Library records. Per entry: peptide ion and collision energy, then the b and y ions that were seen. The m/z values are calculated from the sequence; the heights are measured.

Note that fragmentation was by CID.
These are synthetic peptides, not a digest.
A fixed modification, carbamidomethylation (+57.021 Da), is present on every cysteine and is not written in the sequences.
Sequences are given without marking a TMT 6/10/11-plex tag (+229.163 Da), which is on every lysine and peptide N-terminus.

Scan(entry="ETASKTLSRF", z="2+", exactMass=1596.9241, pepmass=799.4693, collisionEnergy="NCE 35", peak_list=[(322.187, 3, "y2"), (359.213, 18, "b1"), (409.219, 5, "y3"), (460.260, 10, "b2"), (488.297, 4, "b5^2"), (490.808, 1, "y6^2"), (522.303, 6, "y4"), (531.298, 8, "b3"), (534.324, 4, "y7^2"), (538.821, 8, "b6^2"), (569.843, 5, "y8^2"), (595.363, 17, "b7^2"), (618.330, 6, "b4"), (620.367, 58, "y9^2"), (623.351, 11, "y5"), (638.879, 14, "b8^2"), (716.930, 100, "b9^2"), (975.588, 7, "b5"), (980.609, 6, "y6"), (1067.641, 14, "y7"), (1076.635, 6, "b6"), (1138.678, 14, "y8"), (1189.719, 6, "b7"), (1239.726, 30, "y9"), (1276.751, 8, "b8")])

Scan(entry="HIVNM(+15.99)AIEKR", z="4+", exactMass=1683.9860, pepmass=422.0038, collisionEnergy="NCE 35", peak_list=[(175.119, 1, "y1"), (184.118, 1, "b1^2"), (240.660, 5, "b2^2"), (266.692, 20, "y2^2"), (290.194, 16, "b3^2"), (331.213, 3, "y3^2"), (347.216, 11, "b4^2"), (367.229, 30, "b1"), (369.544, 6, "y7^3"), (387.755, 8, "y4^2"), (402.567, 6, "y8^3"), (440.262, 3, "y9^3"), (456.252, 4, "b6^2"), (480.313, 27, "b2"), (496.792, 12, "y6^2"), (504.299, 1, "b9^3"), (512.794, 1, "b7^2"), (553.813, 100, "y7^2"), (577.315, 5, "b8^2"), (579.382, 6, "b3"), (603.347, 16, "y8^2"), (659.889, 1, "y9^2"), (693.424, 1, "b4")])

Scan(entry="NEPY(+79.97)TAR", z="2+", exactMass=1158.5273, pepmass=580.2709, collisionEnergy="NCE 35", peak_list=[(175.119, 19, "y1"), (246.156, 6, "y2"), (344.213, 27, "b1"), (347.204, 5, "y3"), (473.256, 100, "b2"), (590.233, 2, "y4"), (687.286, 90, "y5"), (813.338, 11, "b4"), (816.329, 3, "y6"), (914.386, 12, "b5"), (985.423, 42, "b6")])

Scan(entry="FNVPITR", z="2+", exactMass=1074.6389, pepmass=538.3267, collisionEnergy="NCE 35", peak_list=[(175.119, 17, "y1"), (276.167, 4, "y2"), (350.211, 1, "y6^2"), (377.239, 15, "b1"), (389.251, 1, "y3"), (486.303, 31, "y4"), (491.282, 33, "b2"), (585.372, 13, "y5"), (590.350, 100, "b3"), (687.403, 7, "b4"), (699.415, 36, "y6"), (800.487, 56, "b5"), (901.534, 35, "b6")])

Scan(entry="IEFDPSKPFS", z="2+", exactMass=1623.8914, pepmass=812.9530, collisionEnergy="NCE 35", peak_list=[(343.254, 5, "b1"), (472.297, 10, "b2"), (619.365, 7, "b3"), (638.371, 33, "b7^2"), (686.897, 1, "b8^2"), (707.429, 3, "y4"), (734.392, 100, "b4"), (760.432, 17, "b9^2"), (794.461, 3, "y5"), (891.514, 82, "y6"), (918.477, 2, "b6"), (1006.541, 4, "y7"), (1153.609, 5, "y8"), (1275.735, 2, "b7"), (1282.652, 6, "y9")])

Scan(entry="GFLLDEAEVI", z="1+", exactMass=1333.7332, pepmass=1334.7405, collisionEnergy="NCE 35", peak_list=[(434.260, 4, "b2"), (547.344, 11, "b3"), (560.293, 1, "y5"), (660.428, 13, "b4"), (775.455, 60, "b5"), (904.498, 33, "b6"), (975.535, 27, "b7"), (1104.578, 100, "b8"), (1203.646, 90, "b9")])

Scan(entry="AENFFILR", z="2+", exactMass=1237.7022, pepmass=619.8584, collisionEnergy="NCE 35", peak_list=[(175.119, 6, "y1"), (288.203, 5, "y2"), (301.207, 11, "b1"), (401.287, 3, "y3"), (430.250, 27, "b2"), (544.293, 24, "b3"), (548.355, 11, "y4"), (691.361, 58, "b4"), (695.424, 12, "y5"), (809.467, 45, "y6"), (838.430, 100, "b5"), (938.509, 27, "y7"), (951.514, 94, "b6"), (1064.598, 54, "b7")])

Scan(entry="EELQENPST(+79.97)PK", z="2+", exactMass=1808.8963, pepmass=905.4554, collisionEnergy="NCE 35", peak_list=[(359.213, 7, "b1"), (376.276, 21, "y1"), (473.328, 100, "y2"), (488.255, 7, "b2"), (541.260, 1, "y7^2"), (601.339, 3, "b3"), (605.289, 5, "y8^2"), (654.343, 2, "y3"), (726.353, 3, "y10^2"), (729.398, 10, "b4"), (741.375, 7, "y4"), (838.427, 32, "y5"), (858.441, 22, "b5"), (952.470, 4, "y6"), (972.484, 33, "b6"), (1069.536, 3, "b7"), (1156.568, 3, "b8"), (1209.571, 1, "y8"), (1322.656, 3, "y9"), (1337.582, 2, "b9"), (1434.635, 2, "b10"), (1451.698, 1, "y10")])

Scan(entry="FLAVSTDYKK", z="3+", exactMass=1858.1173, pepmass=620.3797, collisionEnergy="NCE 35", peak_list=[(367.270, 2, "y2^2"), (376.276, 7, "y1"), (377.239, 9, "b1"), (448.802, 100, "y3^2"), (490.323, 9, "b2"), (506.316, 4, "y4^2"), (556.839, 3, "y5^2"), (561.360, 10, "b3"), (600.355, 13, "y6^2"), (649.890, 11, "y7^2"), (660.428, 9, "b4"), (685.408, 13, "y8^2"), (733.534, 2, "y2"), (741.950, 18, "y9^2"), (742.432, 20, "b9^2"), (747.460, 3, "b5"), (848.508, 1, "b6"), (896.597, 2, "y3"), (963.535, 32, "b7"), (1199.704, 1, "y6")])

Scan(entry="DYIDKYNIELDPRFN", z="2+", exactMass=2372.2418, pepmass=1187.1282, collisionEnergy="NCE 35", peak_list=[(533.283, 59, "y4"), (736.371, 11, "b4"), (819.446, 4, "y11^2"), (920.990, 2, "b11^2"), (1015.033, 4, "y14^2"), (1047.567, 2, "b13^2"), (1093.629, 2, "b5"), (1121.101, 2, "b14^2"), (1256.693, 3, "b6"), (1370.736, 2, "b7"), (1483.820, 4, "b8"), (1612.862, 5, "b9"), (1637.885, 4, "y11"), (1725.946, 2, "b10"), (1840.973, 100, "b11")])

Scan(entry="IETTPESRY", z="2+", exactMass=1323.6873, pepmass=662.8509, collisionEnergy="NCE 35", peak_list=[(338.182, 1, "y2"), (343.254, 14, "b1"), (425.214, 97, "y3"), (427.206, 3, "y7^2"), (472.297, 25, "b2"), (554.257, 4, "y4"), (572.314, 42, "b8^2"), (573.345, 20, "b3"), (651.310, 10, "y5"), (674.392, 29, "b4"), (752.357, 6, "y6"), (853.405, 21, "y7"), (900.488, 100, "b6"), (982.448, 23, "y8"), (987.520, 6, "b7")])

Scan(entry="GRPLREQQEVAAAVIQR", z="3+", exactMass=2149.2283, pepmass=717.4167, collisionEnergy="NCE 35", peak_list=[(270.676, 9, "b3^2"), (287.192, 6, "b1"), (303.178, 6, "y2"), (405.269, 30, "b5^2"), (414.259, 6, "y8^2"), (416.262, 9, "y3"), (443.293, 21, "b2"), (469.790, 52, "b6^2"), (515.330, 9, "y4"), (533.820, 24, "b7^2"), (540.346, 6, "b3"), (542.809, 6, "y10^2"), (586.367, 15, "y5"), (597.849, 27, "b8^2"), (606.838, 6, "y11^2"), (653.430, 33, "b4"), (657.404, 21, "y6"), (662.370, 67, "b9^2"), (671.360, 15, "y12^2"), (728.441, 24, "y7"), (747.423, 18, "b11^2"), (749.410, 6, "y13^2"), (782.941, 21, "b12^2"), (805.952, 6, "y14^2"), (809.531, 36, "b5"), (818.460, 91, "b13^2"), (827.510, 55, "y8"), (854.479, 100, "y15^2"), (867.994, 70, "b14^2"), (924.536, 73, "b15^2"), (932.529, 6, "y16^2"), (938.573, 9, "b6"), (956.552, 15, "y9"), (988.566, 91, "b16^2"), (1084.611, 9, "y10"), (1194.690, 6, "b8"), (1212.670, 12, "y11"), (1323.733, 9, "b9"), (1341.712, 9, "y12")])

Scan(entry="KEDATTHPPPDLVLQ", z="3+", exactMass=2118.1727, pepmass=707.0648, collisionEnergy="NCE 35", peak_list=[(260.160, 4, "y2"), (359.229, 1, "y3"), (416.252, 7, "b3^2"), (552.819, 3, "b6^2"), (587.340, 18, "y5"), (621.348, 100, "b7^2"), (669.875, 4, "b8^2"), (684.393, 2, "y6"), (781.445, 2, "y7"), (824.441, 11, "b11^2"), (831.498, 2, "b3"), (878.498, 18, "y8"), (880.983, 8, "b12^2"), (930.517, 65, "b13^2"), (987.059, 52, "b14^2"), (1104.630, 1, "b6"), (1241.689, 7, "b7")])

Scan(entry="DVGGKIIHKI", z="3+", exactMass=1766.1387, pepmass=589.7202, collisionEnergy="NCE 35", peak_list=[(313.713, 6, "y3^2"), (345.197, 37, "b1"), (370.255, 1, "y4^2"), (426.797, 3, "y5^2"), (444.266, 22, "b2"), (458.287, 53, "b5^2"), (489.360, 41, "y2"), (501.287, 22, "b3"), (514.829, 64, "b6^2"), (558.308, 21, "b4"), (571.371, 59, "b7^2"), (605.426, 4, "y6^2"), (626.419, 85, "y3"), (633.937, 18, "y7^2"), (639.900, 27, "b8^2"), (662.447, 42, "y8^2"), (711.982, 100, "y9^2"), (739.503, 47, "y4"), (852.587, 10, "y5"), (915.566, 3, "b5"), (1028.651, 5, "b6"), (1141.734, 6, "b7"), (1266.866, 3, "y7"), (1278.793, 1, "b8")])